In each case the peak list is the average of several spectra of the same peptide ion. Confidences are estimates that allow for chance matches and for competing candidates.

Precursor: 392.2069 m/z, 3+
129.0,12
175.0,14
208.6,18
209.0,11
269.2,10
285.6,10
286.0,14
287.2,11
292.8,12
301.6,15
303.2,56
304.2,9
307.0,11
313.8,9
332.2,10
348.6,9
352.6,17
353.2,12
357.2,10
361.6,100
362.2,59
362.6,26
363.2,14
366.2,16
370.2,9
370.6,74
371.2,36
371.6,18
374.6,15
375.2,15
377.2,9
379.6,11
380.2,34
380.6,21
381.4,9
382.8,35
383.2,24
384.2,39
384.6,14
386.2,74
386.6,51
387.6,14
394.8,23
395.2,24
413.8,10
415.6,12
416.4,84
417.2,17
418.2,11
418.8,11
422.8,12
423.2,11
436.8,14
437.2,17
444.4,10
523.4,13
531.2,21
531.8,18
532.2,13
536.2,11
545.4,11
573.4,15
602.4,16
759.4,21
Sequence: LKDSEGELQR
Confidence in the match: firm
Modified residues: none | Molecular formula: C48H83N15O19 | Theoretical neutral mass: 1173.5990 Da | Bonds covered: 7 of 9 | Order not fixed by the main ion series: L1-D3
What each peak is:
129.0,12 (unknown)
175.0,14 (y1)
208.6,18 (unknown)
209.0,11 (unknown)
269.2,10 (unknown)
285.6,10 (unknown)
286.0,14 (unknown)
287.2,11 (unknown)
292.8,12 (unknown)
301.6,15 (unknown)
303.2,56 (y2)
304.2,9 (unknown)
307.0,11 (unknown)
313.8,9 (unknown)
332.2,10 (unknown)
348.6,9 (unknown)
352.6,17 (unknown)
353.2,12 (unknown)
357.2,10 (b3)
361.6,100 (unknown)
362.2,59 (unknown)
362.6,26 (unknown)
363.2,14 (unknown)
366.2,16 (y6(2+))
370.2,9 (unknown)
370.6,74 (unknown)
371.2,36 (b7-18(2+))
371.6,18 (unknown)
374.6,15 (unknown)
375.2,15 (unknown)
377.2,9 (unknown)
379.6,11 (unknown)
380.2,34 (b7(2+))
380.6,21 (unknown)
381.4,9 (unknown)
382.8,35 (unknown)
383.2,24 (unknown)
384.2,39 (unknown)
384.6,14 (unknown)
386.2,74 (p-18(3+))
386.6,51 (unknown)
387.6,14 (unknown)
394.8,23 (unknown)
395.2,24 (unknown)
413.8,10 (unknown)
415.6,12 (unknown)
416.4,84 (y3)
417.2,17 (y3 isotope)
418.2,11 (unknown)
418.8,11 (unknown)
422.8,12 (unknown)
423.2,11 (unknown)
436.8,14 (b8(2+))
437.2,17 (unknown)
444.4,10 (b4)
523.4,13 (unknown)
531.2,21 (unknown)
531.8,18 (unknown)
532.2,13 (unknown)
536.2,11 (unknown)
545.4,11 (y4)
573.4,15 (b5)
602.4,16 (y5)
759.4,21 (b7)

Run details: Material from Danio rerio was analysed. Fragmentation mode: CID. Fragments were measured at unit resolution, so match them within 0.5 m/z.